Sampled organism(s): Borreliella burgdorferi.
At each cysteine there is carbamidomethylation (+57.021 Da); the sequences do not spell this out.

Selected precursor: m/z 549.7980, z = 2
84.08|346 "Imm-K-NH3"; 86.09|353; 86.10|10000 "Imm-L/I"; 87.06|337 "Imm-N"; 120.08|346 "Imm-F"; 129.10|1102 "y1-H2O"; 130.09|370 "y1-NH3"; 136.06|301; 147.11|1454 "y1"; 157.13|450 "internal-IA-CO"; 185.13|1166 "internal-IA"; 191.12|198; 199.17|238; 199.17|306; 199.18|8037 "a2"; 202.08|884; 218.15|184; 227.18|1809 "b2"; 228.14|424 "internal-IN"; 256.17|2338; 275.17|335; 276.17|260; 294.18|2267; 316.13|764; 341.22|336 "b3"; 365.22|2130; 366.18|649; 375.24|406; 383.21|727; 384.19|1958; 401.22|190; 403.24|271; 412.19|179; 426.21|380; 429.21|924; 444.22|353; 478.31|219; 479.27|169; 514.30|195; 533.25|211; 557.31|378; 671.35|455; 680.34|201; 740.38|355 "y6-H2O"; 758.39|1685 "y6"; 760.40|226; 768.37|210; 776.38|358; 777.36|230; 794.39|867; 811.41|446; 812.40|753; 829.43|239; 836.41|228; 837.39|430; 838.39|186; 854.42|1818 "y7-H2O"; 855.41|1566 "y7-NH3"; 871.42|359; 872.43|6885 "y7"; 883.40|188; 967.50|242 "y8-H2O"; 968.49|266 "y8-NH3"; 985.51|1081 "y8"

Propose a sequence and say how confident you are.
- LINFIAS[Phospho]IK (prob. 99%)

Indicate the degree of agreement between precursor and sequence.
A theoretical m/z of 549.8016 puts the error at -6.5 ppm.

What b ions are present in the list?
b2 and b3.